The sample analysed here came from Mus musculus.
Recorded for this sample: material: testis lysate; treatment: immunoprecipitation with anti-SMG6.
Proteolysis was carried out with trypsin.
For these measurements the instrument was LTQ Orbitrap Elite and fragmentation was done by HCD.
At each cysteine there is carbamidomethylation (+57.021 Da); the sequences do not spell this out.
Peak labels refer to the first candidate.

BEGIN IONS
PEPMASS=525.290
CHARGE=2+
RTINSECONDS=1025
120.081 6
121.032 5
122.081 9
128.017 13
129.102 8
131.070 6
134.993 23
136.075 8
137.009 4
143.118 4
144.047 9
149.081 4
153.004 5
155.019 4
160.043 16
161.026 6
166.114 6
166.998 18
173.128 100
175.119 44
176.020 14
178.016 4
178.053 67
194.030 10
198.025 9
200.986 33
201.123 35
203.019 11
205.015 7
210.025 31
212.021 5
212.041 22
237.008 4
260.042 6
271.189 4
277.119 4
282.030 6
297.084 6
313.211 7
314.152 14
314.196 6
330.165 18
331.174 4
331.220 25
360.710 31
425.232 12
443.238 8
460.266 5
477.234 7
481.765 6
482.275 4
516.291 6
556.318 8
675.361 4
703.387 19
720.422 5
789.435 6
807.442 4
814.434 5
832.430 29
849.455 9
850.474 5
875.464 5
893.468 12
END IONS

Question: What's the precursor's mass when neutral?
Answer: Using (m/z − 1.00728) × 2, the mass is 1048.565 Da.

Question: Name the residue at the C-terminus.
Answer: Arginine (R).

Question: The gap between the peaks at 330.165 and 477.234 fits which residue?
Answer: Observed 147.069, residue mass 147.068, matched to phenylalanine (F).

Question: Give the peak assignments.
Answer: y(1)+ +R 175.119, y(2)+ +R 331.220, y(3)+ +E 460.266, y(5)++ +FL 360.710, y(6)+ +E 849.455, y(6)++ 425.232, b(2)+ +SI 201.123, b(3)+ +E 330.165, b(4)+ +F 477.234, b(7)+ +LER 875.464, y(2)-H2O+ 313.211, y(2)-NH3+ 314.196, y(3)-NH3+ 443.238, y(4)-NH3+ 556.318, y(5)-NH3+ 703.387, y(6)-NH3+ 832.430, a(2)+ 173.128, EF internal 277.119, imm. F 120.081

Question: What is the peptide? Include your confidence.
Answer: SIEFLERR
Assignment confidence: 0.99

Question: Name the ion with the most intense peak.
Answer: The signal at m/z 173.128 corresponds to a(2)+, namely the first 2 residues (SI), charge 1+, minus CO.

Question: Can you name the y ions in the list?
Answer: y1, y2, y3, y5 and y6.

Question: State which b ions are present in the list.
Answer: b2, b3, b4 and b7.

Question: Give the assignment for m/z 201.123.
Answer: That peak, m/z 201.123, is b(2)+: the first 2 residues (SI), charge 1+.